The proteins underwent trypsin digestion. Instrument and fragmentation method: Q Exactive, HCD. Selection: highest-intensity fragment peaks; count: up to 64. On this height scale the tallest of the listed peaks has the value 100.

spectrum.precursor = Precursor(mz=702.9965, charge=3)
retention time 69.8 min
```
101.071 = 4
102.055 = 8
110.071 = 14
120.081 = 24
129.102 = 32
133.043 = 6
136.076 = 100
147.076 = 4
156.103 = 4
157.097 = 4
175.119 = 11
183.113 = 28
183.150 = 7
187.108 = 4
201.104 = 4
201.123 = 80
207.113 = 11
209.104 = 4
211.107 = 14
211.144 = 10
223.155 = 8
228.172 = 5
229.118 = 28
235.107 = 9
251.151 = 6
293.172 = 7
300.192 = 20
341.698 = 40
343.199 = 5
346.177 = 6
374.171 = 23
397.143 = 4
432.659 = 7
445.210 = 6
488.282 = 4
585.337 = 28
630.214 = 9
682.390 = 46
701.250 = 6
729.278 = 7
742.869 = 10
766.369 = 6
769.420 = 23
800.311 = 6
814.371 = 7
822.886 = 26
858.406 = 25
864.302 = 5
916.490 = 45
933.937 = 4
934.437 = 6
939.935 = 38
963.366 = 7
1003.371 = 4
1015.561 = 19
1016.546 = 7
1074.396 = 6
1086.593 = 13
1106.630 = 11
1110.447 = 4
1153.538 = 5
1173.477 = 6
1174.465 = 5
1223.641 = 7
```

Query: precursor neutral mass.
Applying (m/z − 1.00728) × 3 yields 2105.968 Da.

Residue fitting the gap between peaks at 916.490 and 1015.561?
With a residue mass of 99.068, valine (V) matches the gap of 99.071.

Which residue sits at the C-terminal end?
It is arginine (R).

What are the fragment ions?
175.119,y1 +R
488.282,y4 +AIE
585.337,y5 +P
293.172,y5(2+)
682.390,y6 +P
341.698,y6(2+)
769.420,y7 +S
916.490,y8 +F
1015.561,y9 +V
1086.593,y10 +A
742.869,y13(2+) +C[Carbamidomethyl]TH
822.886,y14(2+) +C[Carbamidomethyl]
858.406,y15(2+) +A
939.935,y16(2+) +Y
229.118,b2 +EV
814.371,y14-NH3(2+)
211.107,b2-H2O
374.171,b3-H2O
445.210,b4-H2O
1003.371,b8-H2O
1173.477,b10-H2O
102.055,a1
201.123,a2
207.113,internal YA-CO
209.104,internal HA
235.107,internal YA
110.071,imm H
120.081,imm F
133.043,imm C(cam)
136.076,imm Y

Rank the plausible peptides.
1. EVYAC[Carbamidomethyl]C[Carbamidomethyl]THAVFSPPAIER, probability 99%

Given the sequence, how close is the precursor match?
The computed m/z is 702.9960; the error is therefore +0.7 ppm.

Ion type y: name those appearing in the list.
y1, y4, y5, y6, y7, y8, y9, y10, y13, y14, y15 and y16.